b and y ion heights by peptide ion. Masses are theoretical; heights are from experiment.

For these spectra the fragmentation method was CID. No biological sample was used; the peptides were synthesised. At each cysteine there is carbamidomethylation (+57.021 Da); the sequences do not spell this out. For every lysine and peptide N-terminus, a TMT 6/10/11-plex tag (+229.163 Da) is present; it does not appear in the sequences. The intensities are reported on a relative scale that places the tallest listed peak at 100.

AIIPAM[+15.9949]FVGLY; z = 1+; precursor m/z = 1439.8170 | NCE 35
414.291 → 16 = b2,
527.375 → 72 = b3,
624.428 → 3 = b4,
695.465 → 23 = b5,
842.501 → 15 = b6,
913.449 → 30 = y8,
989.569 → 28 = b7,
1026.533 → 11 = y9,
1088.638 → 52 = b8,
1139.617 → 2 = y10,
1145.659 → 32 = b9,
1258.743 → 100 = b10

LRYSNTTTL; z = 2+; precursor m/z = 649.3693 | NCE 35
233.150 → 13 = y2,
343.254 → 5 = b1,
375.229 → 3 = b4²⁺,
432.250 → 15 = b5²⁺,
482.774 → 24 = b6²⁺,
499.355 → 8 = b2,
533.298 → 82 = b7²⁺,
549.288 → 1 = y5,
583.822 → 100 = b8²⁺,
662.419 → 3 = b3,
749.451 → 5 = b4,
863.494 → 10 = b5,
955.484 → 8 = y8,
964.541 → 11 = b6,
1065.589 → 24 = b7,
1166.637 → 5 = b8

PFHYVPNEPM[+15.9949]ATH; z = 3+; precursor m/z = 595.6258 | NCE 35
257.124 → 1 = y2,
306.179 → 25 = b3²⁺,
328.162 → 1 = y3,
387.710 → 76 = b4²⁺,
437.245 → 57 = b5²⁺,
456.698 → 100 = y8²⁺,
474.291 → 9 = b2,
475.197 → 2 = y4,
485.771 → 1 = b6²⁺,
506.232 → 8 = y9²⁺,
542.792 → 4 = b7²⁺,
572.250 → 13 = y5,
607.314 → 6 = b8²⁺,
611.350 → 29 = b3,
656.293 → 1 = y11²⁺,
701.292 → 4 = y6,
729.827 → 3 = y12²⁺,
764.876 → 4 = b11²⁺,
774.414 → 11 = b4,
815.335 → 17 = y7,
873.482 → 56 = b5,
912.388 → 84 = y8,
1011.456 → 4 = y9,
1174.520 → 1 = y10

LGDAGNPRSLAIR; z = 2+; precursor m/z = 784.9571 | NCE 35
343.254 → 4 = b1,
358.232 → 1 = y6²⁺,
359.240 → 1 = y3,
400.276 → 5 = b2,
406.759 → 3 = y7²⁺,
472.324 → 5 = y4,
492.291 → 1 = y9²⁺,
505.783 → 3 = b8²⁺,
515.303 → 95 = b3,
527.809 → 100 = y10²⁺,
559.356 → 12 = y5,
585.323 → 6 = y11²⁺,
586.340 → 5 = b4,
605.841 → 3 = b10²⁺,
613.834 → 3 = y12²⁺,
641.359 → 4 = b11²⁺,
643.361 → 4 = b5,
697.901 → 14 = b12²⁺,
757.404 → 26 = b6,
812.510 → 9 = y7,
926.553 → 1 = y8,
983.574 → 3 = y9,
1010.558 → 6 = b8,
1054.612 → 62 = y10,
1097.590 → 4 = b9,
1169.639 → 1 = y11,
1210.674 → 3 = b10,
1226.660 → 3 = y12,
1394.795 → 21 = b12

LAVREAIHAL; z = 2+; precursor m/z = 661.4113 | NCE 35
340.198 → 7 = y3,
343.254 → 4 = b1,
399.755 → 1 = b5²⁺,
414.291 → 3 = b2,
435.274 → 4 = b6²⁺,
491.816 → 6 = b7²⁺,
513.360 → 2 = b3,
524.319 → 2 = y5,
560.345 → 100 = b8²⁺,
595.864 → 71 = b9²⁺,
669.461 → 1 = b4,
798.503 → 3 = b5,
809.463 → 3 = y7,
869.541 → 5 = b6,
908.531 → 3 = y8,
979.568 → 10 = y9,
982.625 → 17 = b7,
1119.684 → 1 = b8

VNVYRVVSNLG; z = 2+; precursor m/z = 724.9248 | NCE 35
303.166 → 4 = y3,
329.239 → 9 = b1,
372.722 → 1 = y7²⁺,
431.261 → 13 = b5²⁺,
443.282 → 10 = b2,
480.795 → 5 = b6²⁺,
530.329 → 11 = b7²⁺,
542.350 → 19 = b3,
573.845 → 10 = b8²⁺,
588.335 → 7 = y6,
630.867 → 100 = b9²⁺,
687.409 → 42 = b10²⁺,
705.413 → 10 = b4,
744.436 → 6 = y7,
861.514 → 3 = b5,
907.500 → 12 = y8,
960.583 → 3 = b6,
1006.568 → 7 = y9,
1059.651 → 6 = b7,
1120.611 → 32 = y10,
1146.683 → 3 = b8,
1260.726 → 5 = b9

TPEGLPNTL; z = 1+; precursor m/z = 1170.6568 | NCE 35
331.218 → 3 = b1,
444.245 → 13 = y4,
557.313 → 20 = b3,
614.335 → 29 = b4,
727.419 → 100 = b5,
824.472 → 2 = b6,
840.446 → 58 = y8,
938.514 → 11 = b7,
1039.562 → 17 = b8

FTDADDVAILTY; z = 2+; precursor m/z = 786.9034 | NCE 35
283.129 → 11 = y2,
396.213 → 28 = y3,
509.297 → 6 = y4,
580.334 → 11 = y5,
894.404 → 6 = b6,
993.473 → 22 = b7,
1064.510 → 56 = b8,
1177.594 → 100 = b9,
1290.678 → 33 = b10

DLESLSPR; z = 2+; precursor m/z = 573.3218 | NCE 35
175.119 → 6 = y1,
272.172 → 14 = y2,
345.197 → 48 = b1,
359.204 → 8 = y3,
458.281 → 23 = b2,
472.288 → 7 = y4,
559.320 → 100 = y5,
587.324 → 74 = b3,
674.356 → 33 = b4,
688.362 → 21 = y6,
787.440 → 43 = b5,
801.446 → 70 = y7,
874.472 → 99 = b6,
971.525 → 15 = b7

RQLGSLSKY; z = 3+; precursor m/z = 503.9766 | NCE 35
182.081 → 5 = y1,
193.639 → 7 = b1²⁺,
257.669 → 10 = b2²⁺,
270.173 → 2 = y2²⁺,
313.689 → 2 = y3²⁺,
314.211 → 6 = b3²⁺,
342.721 → 13 = b4²⁺,
386.271 → 44 = b1,
413.747 → 4 = y5²⁺,
442.779 → 18 = b6²⁺,
486.295 → 33 = b7²⁺,
539.339 → 45 = y2,
626.371 → 100 = y3,
627.414 → 29 = b3,
664.924 → 10 = b8²⁺,
684.435 → 5 = b4,
739.455 → 20 = y4,
771.467 → 7 = b5,
826.487 → 9 = y5,
883.509 → 10 = y6,
884.552 → 6 = b6,
971.584 → 2 = b7,
996.593 → 5 = y7,
1124.651 → 2 = y8

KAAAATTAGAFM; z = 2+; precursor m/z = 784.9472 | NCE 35
297.127 → 2 = y2,
486.816 → 6 = b6²⁺,
537.340 → 11 = b7²⁺,
572.858 → 16 = b8²⁺,
587.428 → 2 = b1,
597.270 → 1 = y6,
601.369 → 62 = b9²⁺,
636.887 → 100 = b10²⁺,
658.465 → 1 = b2,
710.422 → 27 = b11²⁺,
729.502 → 6 = b3,
800.539 → 3 = b4,
871.577 → 4 = b5,
972.624 → 4 = b6,
1073.672 → 3 = b7,
1144.709 → 2 = b8,
1201.730 → 1 = b9,
1272.768 → 4 = b10